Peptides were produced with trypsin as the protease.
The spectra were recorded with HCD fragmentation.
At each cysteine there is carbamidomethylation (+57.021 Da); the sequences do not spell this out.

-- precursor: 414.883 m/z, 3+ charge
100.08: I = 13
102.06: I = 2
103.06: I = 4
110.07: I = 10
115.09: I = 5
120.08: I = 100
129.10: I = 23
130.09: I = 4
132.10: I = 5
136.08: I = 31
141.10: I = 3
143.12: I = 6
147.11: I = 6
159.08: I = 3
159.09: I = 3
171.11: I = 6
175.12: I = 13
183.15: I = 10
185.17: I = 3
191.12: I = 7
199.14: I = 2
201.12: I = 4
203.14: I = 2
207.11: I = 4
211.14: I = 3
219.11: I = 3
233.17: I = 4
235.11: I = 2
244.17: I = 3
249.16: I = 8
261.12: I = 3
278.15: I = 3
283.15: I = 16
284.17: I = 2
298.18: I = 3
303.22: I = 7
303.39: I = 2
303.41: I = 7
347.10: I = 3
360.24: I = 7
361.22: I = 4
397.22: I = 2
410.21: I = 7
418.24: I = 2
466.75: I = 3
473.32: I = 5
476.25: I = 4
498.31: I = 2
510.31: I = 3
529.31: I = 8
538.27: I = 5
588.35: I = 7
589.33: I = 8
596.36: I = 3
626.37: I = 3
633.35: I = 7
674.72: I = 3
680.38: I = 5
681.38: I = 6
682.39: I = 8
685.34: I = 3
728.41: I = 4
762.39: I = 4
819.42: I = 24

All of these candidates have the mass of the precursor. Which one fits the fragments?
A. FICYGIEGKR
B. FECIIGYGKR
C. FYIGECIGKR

Candidate C: FYIGECIGKR. Matched b and y fragment ions: 3 for A, 3 for B and 9 for C.

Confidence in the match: almost certain
What each peak is:
| m/z | ion |
|---|---|
| 102.06 | imm E |
| 120.08 | imm F |
| 136.08 | imm Y |
| 143.12 | internal-IG-CO |
| 171.11 | internal-IG |
| 175.12 | y1 |
| 283.15 | a2 |
| 303.22 | y2 |
| 347.10 | internal-GEC |
| 360.24 | y3 |
| 410.21 | y7++ |
| 466.75 | y8++ |
| 473.32 | y4 |
| 633.35 | y5 |
| 762.39 | y6 |
| 819.42 | y7 |